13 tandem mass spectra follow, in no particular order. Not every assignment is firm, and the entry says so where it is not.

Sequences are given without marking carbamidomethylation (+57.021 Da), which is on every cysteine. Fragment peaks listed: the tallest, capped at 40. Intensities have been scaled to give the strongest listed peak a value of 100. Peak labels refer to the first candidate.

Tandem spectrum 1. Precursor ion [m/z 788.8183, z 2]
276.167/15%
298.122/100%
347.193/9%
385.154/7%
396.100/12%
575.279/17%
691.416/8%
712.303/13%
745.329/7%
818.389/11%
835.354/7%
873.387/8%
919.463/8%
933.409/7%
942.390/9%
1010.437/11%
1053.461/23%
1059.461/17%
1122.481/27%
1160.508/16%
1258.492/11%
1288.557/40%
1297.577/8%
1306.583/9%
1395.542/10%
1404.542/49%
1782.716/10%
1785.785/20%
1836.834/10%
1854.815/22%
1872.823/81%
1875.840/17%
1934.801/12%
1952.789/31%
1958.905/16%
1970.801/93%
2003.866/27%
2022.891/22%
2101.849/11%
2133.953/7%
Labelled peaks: 276.17 [y2], 575.28 [y5], 835.35 [b8], 1053.46 [y9], 1122.48 [y10-H3PO4], 1404.54 [y12]
Shortlist:
#1 TAPSS(ph)PLTS(ph)PSDTR	85%
Modified residues: phosphorylation on S5 and phosphorylation on S9
Bond coverage: 5 of 13
Stretches of unproven order: T1-A2, P3-S5, P6-T8, P10-D12, T13-R14

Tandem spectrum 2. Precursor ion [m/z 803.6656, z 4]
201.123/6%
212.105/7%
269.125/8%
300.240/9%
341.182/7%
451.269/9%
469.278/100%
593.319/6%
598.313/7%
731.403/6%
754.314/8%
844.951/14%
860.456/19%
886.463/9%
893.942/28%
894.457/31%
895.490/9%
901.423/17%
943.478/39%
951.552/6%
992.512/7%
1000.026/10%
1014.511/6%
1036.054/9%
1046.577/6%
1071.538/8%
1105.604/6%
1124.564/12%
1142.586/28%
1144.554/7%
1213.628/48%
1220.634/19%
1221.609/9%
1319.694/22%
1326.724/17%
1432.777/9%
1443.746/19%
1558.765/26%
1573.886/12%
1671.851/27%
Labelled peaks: 201.12 [y2-NH3], 212.11 [internal-PN], 269.13 [internal-GPN], 469.28 [y5], 598.31 [b12-H2O^2], 844.95 [y17-H3PO4^2], 860.46 [b8], 893.94 [y17^2], 901.42 [y9], 943.48 [y18^2], 1000.03 [y19^2], 1046.58 [y11-H3PO4], 1071.54 [b10], 1124.56 [b11-H2O], 1142.59 [b11], 1144.55 [y11], 1213.63 [b12], 1326.72 [b13], 1443.75 [y14], 1558.77 [y15], 1573.89 [y16-H3PO4], 1671.85 [y16]
Shortlist:
#1 KTPESFLGPNAALVDLDSLVSRPGPT(ph)PPGAK	85%
Modified residues: phosphorylation on T26
Bond coverage: 12 of 30
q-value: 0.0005
Stretches of unproven order: K1-G8, P9-N10, S18-V20, S21-R22, P23-T26, P27-K31

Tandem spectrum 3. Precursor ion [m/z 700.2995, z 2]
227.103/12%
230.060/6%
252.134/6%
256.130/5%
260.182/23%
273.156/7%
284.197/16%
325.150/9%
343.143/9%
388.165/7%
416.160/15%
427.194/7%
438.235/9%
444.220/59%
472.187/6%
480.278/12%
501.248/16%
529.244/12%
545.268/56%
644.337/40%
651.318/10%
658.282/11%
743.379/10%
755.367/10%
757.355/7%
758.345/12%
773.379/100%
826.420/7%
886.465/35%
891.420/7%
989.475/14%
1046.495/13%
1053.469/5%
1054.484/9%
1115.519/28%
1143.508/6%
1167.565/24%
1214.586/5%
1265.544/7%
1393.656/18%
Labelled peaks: 256.13 [b3-H3PO4], 416.16 [b4-H3PO4], 427.19 [y4-NH3], 444.22 [y4], 529.24 [b5-H3PO4], 545.27 [y5], 644.34 [y6], 651.32 [prec-H3PO4^2], 658.28 [b6-H3PO4], 755.37 [y7-H2O], 757.36 [b7-H3PO4], 773.38 [y7], 886.47 [y8], 1046.50 [y9], 1115.52 [y10-H3PO4], 1214.59 [y11-H3PO4]
Shortlist:
#1 SVS(ph)CIEVTPGDR	90%
#2 S(ph)VSCIEVTPGDR	10%
Modified residues: phosphorylation on S3
Bond coverage: 6 of 11
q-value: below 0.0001
Stretches of unproven order: S1-S3, P9-R12

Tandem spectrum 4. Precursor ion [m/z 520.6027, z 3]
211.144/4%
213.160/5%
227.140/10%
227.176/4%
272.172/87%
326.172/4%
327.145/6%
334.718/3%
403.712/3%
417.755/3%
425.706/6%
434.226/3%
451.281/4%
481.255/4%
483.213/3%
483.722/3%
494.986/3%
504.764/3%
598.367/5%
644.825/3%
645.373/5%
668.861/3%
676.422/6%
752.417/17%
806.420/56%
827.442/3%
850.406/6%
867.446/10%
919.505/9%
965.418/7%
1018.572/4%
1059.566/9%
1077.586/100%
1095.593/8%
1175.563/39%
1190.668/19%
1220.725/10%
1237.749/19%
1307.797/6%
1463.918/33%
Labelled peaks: 425.71 [b7^2], 434.23 [b8-H3PO4^2], 483.21 [b8^2], 752.42 [b7-H3PO4], 850.41 [b7], 867.45 [b8-H3PO4], 965.42 [b8]
Shortlist:
#1 QKLGELT(ph)DLHGLR	60%

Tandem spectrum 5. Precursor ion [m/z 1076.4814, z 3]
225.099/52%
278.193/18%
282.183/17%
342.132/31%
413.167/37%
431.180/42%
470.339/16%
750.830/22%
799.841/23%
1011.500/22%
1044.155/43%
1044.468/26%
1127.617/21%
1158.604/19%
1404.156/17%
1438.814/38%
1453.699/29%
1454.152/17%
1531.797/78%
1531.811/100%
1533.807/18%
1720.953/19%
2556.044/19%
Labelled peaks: 225.10 [b2], 799.84 [b15-H3PO4^2], 1158.60 [y10], 1531.80 [y13]
Shortlist:
#1 SHPGQGRS(ph)GES(ph)VEEVPLYGNLHYLQTGR	55%

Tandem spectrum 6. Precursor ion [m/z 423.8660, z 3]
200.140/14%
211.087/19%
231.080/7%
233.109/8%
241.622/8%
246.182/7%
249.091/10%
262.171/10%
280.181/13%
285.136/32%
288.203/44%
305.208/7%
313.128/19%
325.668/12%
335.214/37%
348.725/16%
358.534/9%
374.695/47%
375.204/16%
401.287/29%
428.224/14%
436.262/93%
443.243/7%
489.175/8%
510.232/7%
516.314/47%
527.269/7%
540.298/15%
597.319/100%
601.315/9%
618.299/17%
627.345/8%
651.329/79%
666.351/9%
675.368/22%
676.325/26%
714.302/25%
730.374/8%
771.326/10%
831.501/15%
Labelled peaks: 288.20 [y2], 401.29 [y3], 516.31 [y4], 627.35 [y5-H2O], 771.33 [b7-H3PO4]
Shortlist:
#1 KNQSS(ph)EDILR	50%
#2 KNQS(ph)SEDILR	35%

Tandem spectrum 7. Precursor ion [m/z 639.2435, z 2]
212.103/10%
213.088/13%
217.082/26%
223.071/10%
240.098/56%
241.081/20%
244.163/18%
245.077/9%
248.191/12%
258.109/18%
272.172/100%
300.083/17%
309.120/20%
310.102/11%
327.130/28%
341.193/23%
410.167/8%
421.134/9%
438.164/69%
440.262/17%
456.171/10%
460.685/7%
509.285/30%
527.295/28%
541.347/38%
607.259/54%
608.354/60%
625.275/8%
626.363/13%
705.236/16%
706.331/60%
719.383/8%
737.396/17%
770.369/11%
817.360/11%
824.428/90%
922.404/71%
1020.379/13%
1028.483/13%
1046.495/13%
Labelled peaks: 217.08 [internal-SE], 240.10 [b2-H2O], 241.08 [b2-NH3], 258.11 [b2], 272.17 [y2], 327.13 [b3-H2O], 341.19 [y3-H3PO4], 440.26 [y4-H3PO4], 456.17 [b4-H2O], 607.26 [y5-H3PO4], 705.24 [y5], 706.33 [y6-H3PO4], 922.40 [y8-H3PO4], 1020.38 [y8]
Shortlist:
#1 EQSEVS(ph)VS(ph)PR	90%
#2 EQS(ph)EVSVS(ph)PR	5%
Modified residues: phosphorylation on S6 and phosphorylation on S8
Bond coverage: 3 of 9
Stretches of unproven order: E1-Q2, S3-V5, S6-S8, P9-R10

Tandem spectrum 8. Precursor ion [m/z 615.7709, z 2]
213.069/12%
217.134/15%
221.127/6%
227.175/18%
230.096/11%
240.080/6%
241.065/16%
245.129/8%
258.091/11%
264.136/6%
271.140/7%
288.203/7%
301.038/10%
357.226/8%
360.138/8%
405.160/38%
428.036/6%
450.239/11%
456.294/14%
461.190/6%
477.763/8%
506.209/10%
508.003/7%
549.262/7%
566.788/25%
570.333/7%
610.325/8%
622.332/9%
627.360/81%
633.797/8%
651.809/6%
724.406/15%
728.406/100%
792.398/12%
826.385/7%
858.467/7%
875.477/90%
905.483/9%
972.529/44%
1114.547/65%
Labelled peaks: 217.13 [internal-PF-CO], 230.10 [a2], 240.08 [b2-H2O], 245.13 [internal-PF], 258.09 [b2], 271.14 [internal-GNV], 288.20 [y2], 357.23 [y3-H3PO4], 405.16 [b3], 456.29 [y4-H3PO4], 506.21 [b4], 566.79 [prec-H3PO4^2], 570.33 [y5-H3PO4], 627.36 [y6-H3PO4], 728.41 [y7-H3PO4], 826.39 [y7], 875.48 [y8-H3PO4], 972.53 [y9-H3PO4]
Shortlist:
#1 CPFTGNVS(ph)IR	99%
Modified residues: phosphorylation on S8
Bond coverage: 4 of 9
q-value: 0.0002
Stretches of unproven order: C1-P2, G5-S8, I9-R10

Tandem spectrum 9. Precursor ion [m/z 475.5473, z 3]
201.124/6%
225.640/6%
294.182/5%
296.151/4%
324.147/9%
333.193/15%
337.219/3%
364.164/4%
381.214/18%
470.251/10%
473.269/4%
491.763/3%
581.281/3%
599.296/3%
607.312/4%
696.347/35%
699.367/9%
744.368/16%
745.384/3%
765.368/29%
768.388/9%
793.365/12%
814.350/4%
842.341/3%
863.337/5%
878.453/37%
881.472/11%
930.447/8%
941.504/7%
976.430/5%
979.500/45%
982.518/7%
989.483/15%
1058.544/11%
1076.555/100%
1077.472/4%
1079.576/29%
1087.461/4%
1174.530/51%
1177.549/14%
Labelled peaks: 294.18 [y2], 381.21 [y3]
Shortlist:
#1 CELFQKT(ph)GSFK	55%

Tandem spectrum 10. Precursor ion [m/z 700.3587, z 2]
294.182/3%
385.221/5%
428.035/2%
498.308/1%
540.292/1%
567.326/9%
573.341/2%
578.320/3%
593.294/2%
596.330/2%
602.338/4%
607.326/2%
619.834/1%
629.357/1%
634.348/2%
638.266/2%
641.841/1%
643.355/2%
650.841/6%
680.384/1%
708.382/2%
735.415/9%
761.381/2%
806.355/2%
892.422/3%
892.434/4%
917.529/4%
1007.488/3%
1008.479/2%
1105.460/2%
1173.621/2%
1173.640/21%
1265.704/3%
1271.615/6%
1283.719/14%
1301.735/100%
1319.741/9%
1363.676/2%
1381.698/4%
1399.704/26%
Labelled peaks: 385.22 [b3], 498.31 [b4], 567.33 [b5-H3PO4], 578.32 [b10-H3PO4^2], 735.42 [y6], 917.53 [y8-H3PO4], 1399.70 [prec]
Shortlist:
#1 RIDIS(ph)PSTFRK	90%
Modified residues: phosphorylation on S5
Bond coverage: 3 of 10
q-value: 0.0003
Stretches of unproven order: R1-D3, P6-K11

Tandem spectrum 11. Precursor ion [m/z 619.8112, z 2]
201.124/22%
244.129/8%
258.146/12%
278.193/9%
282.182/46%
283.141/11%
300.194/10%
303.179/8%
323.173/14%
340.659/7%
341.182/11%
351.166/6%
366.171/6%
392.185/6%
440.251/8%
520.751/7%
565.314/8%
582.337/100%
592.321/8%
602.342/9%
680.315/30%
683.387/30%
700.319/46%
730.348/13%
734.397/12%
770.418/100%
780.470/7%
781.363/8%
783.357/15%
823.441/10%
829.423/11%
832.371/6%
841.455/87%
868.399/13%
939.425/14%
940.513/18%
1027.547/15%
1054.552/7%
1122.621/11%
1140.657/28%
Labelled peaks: 201.12 [b2], 258.15 [internal-SVA], 282.18 [b3-H2O], 300.19 [b3], 303.18 [y2], 340.66 [y5^2], 440.25 [b5-H2O], 582.34 [y5-H3PO4], 680.32 [y5], 683.39 [y6-H3PO4], 770.42 [y7-H3PO4], 781.36 [y6], 841.46 [y8-H3PO4], 868.40 [y7], 939.43 [y8], 1027.55 [y10-H3PO4]
Shortlist:
#1 LSVASTPIS(ph)QR	99%
Modified residues: phosphorylation on S9
Bond coverage: 6 of 10
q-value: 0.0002
Stretches of unproven order: L1-S2, P7-S9, Q10-R11

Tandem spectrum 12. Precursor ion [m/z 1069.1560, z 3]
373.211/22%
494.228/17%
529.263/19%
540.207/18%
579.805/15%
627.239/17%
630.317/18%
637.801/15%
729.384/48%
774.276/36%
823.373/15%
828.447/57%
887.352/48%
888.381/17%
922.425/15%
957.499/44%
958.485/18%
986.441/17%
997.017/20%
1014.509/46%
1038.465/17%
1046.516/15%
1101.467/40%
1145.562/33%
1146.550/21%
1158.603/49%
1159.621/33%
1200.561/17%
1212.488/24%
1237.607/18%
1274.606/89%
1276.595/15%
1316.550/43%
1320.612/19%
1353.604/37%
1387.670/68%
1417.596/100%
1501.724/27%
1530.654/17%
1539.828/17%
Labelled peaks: 373.21 [y3], 529.26 [y5-H3PO4], 540.21 [y4], 627.24 [y5], 630.32 [b6], 637.80 [b12^2], 729.38 [b7], 774.28 [y6], 828.45 [b8], 887.35 [y7], 922.43 [y8-CH4SO], 957.50 [b9], 986.44 [y8], 1014.51 [b10], 1101.47 [y9], 1145.56 [b11], 1212.49 [y10-NH3], 1274.61 [b12], 1316.55 [y11], 1353.60 [y12-CH4SO], 1387.67 [b13], 1417.60 [y12], 1501.72 [b14], 1530.65 [y13]
Shortlist:
#1 KEGISDVVEGMELNSSITSQDVLM(ox)SS(ph)PEK	95%
Modified residues: oxidation on M24 and phosphorylation on S26
Bond coverage: 19 of 28
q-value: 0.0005
Stretches of unproven order: K1-D6, S19-Q20, P27-K29

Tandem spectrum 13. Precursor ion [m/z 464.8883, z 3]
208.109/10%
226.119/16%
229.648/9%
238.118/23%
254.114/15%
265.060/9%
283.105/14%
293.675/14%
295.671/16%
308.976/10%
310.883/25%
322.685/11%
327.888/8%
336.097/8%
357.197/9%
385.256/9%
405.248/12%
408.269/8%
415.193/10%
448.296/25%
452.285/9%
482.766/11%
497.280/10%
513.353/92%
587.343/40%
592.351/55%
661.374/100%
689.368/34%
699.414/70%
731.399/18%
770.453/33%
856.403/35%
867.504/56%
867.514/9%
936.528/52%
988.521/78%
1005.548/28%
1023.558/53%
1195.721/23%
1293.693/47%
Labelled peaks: 226.12 [internal-PAG], 254.11 [b3-H2O], 336.10 [internal-S(ph)PA], 513.35 [y4], 699.41 [y6], 770.45 [y7], 867.50 [y8], 936.53 [y9-H3PO4], 1023.56 [y10-H3PO4]
Shortlist:
#1 EAASS(ph)PAGEPLRK	80%
#2 EAAS(ph)SPAGEPLRK	20%

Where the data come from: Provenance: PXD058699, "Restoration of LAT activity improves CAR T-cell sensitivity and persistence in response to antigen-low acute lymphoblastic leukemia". The sample material stems from Homo sapiens. The sample was digested using trypsin. Tandem mass spectra were obtained on Q Exactive HF-X. Charge deconvolution was applied to those fragments whose charge was readable.